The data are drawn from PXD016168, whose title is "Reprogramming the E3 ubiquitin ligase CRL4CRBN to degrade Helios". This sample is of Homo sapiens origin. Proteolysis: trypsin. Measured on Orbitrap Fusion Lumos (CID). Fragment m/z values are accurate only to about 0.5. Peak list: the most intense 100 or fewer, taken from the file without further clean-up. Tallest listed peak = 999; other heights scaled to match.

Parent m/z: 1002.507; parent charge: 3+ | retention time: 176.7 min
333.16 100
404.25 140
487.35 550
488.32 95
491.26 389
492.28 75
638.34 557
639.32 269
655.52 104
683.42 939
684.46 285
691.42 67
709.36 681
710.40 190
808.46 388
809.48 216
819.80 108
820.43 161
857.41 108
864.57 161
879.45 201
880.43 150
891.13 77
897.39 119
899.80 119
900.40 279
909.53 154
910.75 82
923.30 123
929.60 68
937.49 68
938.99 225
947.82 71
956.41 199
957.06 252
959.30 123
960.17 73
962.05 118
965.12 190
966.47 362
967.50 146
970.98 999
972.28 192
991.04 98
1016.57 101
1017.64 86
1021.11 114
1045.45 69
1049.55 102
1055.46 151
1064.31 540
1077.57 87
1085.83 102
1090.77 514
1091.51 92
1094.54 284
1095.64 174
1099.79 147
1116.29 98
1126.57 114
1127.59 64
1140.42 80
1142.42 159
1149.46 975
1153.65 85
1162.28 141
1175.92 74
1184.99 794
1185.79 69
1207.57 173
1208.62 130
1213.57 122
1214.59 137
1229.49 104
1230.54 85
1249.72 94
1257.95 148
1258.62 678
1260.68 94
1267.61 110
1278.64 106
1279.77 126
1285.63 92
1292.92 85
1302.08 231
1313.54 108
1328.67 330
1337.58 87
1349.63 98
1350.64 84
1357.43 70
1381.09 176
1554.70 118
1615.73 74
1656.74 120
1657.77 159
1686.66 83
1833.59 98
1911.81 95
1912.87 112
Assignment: [TMT6plex]-GTVPVPEGC[Carbamidomethyl]SPC[Carbamidomethyl]SVAALQSAVAFSASAR (99%)
Calculated monoisotopic mass: 3004.4949 Da | Matched intensity: 62% | Cleavages seen: 17 of 27 | Precursor neutral mass: 3004.499 Da
Fragment matches: 333.16 -> y3; 404.25 -> y4; 487.35 -> b3; 488.32 -> b3 M+1; 491.26 -> y5; 492.28 -> y5 M+1; 638.34 -> y6; 639.32 -> y6 M+1; 683.42 -> b5; 684.46 -> b5 M+1; 691.42 -> y7-H2O; 709.36 -> y7; 710.40 -> y7 M+1; 808.46 -> y8; 809.48 -> y8 M+1; 864.57 -> b15(2+); 879.45 -> y9; 891.13 -> b16-H2O(2+); 900.40 -> b16(2+); 909.53 -> b7; 956.41 -> b17(2+); 966.47 -> y10; 967.50 -> y10 M+1; 1064.31 -> b19(2+); 1077.57 -> y11-NH3; 1090.77 -> b20-H2O(2+); 1094.54 -> y11; 1095.64 -> y11 M+1; 1099.79 -> b20(2+); 1126.57 -> b9; 1127.59 -> b9 M+1; 1149.46 -> b21(2+); 1162.28 -> y23(2+); 1184.99 -> b22(2+); 1207.57 -> y12; 1208.62 -> y12 M+1; 1213.57 -> b10; 1258.62 -> b23(2+); 1278.64 -> y13; 1349.63 -> y14; 1350.64 -> y14 M+1; 1656.74 -> b14; 1911.81 -> b17; 1912.87 -> b17 M+1